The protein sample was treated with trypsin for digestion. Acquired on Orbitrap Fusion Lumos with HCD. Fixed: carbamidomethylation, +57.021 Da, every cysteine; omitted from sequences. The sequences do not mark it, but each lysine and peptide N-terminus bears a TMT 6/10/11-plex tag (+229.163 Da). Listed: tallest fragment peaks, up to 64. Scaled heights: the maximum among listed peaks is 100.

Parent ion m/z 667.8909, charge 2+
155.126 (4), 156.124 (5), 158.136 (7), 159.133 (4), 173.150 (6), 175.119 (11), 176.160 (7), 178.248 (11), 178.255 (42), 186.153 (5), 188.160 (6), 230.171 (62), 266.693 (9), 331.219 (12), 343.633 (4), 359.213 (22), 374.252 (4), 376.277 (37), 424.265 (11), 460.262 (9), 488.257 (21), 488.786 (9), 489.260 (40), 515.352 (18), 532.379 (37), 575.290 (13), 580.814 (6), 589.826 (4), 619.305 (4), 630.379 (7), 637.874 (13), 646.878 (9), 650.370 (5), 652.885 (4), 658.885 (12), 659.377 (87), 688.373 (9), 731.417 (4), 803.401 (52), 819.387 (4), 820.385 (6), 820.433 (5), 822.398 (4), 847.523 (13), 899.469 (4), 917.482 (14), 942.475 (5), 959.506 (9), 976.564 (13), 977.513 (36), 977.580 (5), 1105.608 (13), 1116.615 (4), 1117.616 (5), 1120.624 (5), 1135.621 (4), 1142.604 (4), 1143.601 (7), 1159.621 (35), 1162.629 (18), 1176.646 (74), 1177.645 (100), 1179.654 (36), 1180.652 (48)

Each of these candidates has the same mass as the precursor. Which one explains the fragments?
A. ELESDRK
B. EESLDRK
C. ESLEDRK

EESLDRK, choice B. Number of matched b and y ions: 8 for A, 12 for B and 8 for C.

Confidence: very high
What each peak is: 230.171 = cleaved tag, 331.219 = a1, 359.213 = b1, 376.277 = y1, 424.265 = y5(2+), 460.262 = a2, 488.257 = b2, 488.786 = y6(2+), 515.352 = y2-NH3, 532.379 = y2, 575.290 = b3, 630.379 = y3-NH3, 658.885 = precursor-H2O(2+), 659.377 = precursor-NH3(2+), 688.373 = b4, 803.401 = b5, 847.523 = y5, 942.475 = b6-NH3, 959.506 = b6, 976.564 = y6